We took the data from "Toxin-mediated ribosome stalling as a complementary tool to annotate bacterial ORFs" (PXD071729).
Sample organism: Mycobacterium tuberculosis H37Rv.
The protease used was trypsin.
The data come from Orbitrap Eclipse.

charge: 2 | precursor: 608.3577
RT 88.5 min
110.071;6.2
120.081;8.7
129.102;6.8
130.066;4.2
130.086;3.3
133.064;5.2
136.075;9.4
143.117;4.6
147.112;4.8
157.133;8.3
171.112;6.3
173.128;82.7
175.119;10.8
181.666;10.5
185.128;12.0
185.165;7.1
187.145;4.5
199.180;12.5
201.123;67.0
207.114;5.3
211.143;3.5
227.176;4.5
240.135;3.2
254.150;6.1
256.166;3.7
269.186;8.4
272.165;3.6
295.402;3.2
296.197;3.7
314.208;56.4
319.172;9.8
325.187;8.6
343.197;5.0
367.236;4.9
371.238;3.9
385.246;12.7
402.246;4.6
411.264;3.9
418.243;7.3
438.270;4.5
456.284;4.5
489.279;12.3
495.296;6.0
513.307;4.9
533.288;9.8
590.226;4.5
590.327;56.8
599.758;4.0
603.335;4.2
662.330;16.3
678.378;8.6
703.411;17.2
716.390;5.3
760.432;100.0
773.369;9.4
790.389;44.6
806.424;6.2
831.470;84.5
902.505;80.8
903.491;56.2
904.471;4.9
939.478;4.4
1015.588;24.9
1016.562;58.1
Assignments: y1 +R at 175.12, y3 +SG at 319.17, y4 +V at 418.24, y5 +A at 489.28, y6 +T at 590.33, y7 +I at 703.41, y8 +G at 760.43, y9 +A at 831.47, y10 +A at 902.51, y11 +L at 1015.59, b2 +SL at 201.12, b3 +L at 314.21, b4 +A at 385.25, b5 +A at 456.28, b6 +G at 513.31, b3-H2O at 296.20, b4-H2O at 367.24, b5-H2O at 438.27, b6-H2O at 495.30, a2 at 173.13, int GI-CO at 143.12, int LA-CO at 157.13, int GI at 171.11, int LA at 185.13, int LL-CO at 199.18, int LL at 227.18, int LAA at 256.17, int AGIT at 343.20
Sequence: SLLAAGITAVSGR
Estimated probability: 99%
Calculated monoisotopic mass: 1214.6983 Da; Precursor error: +2.1 ppm; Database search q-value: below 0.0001; Protein's organism: Mycobacterium tuberculosis; Order not shown by the fragments: S1-L2, S11-G12
Probably co-isolated: TVLIQEMINR, 2+, precursor 608.84. Ions: y3 at 402.25, y4 at 533.29, y5 at 662.33, y6 at 790.39, y8 at 1016.56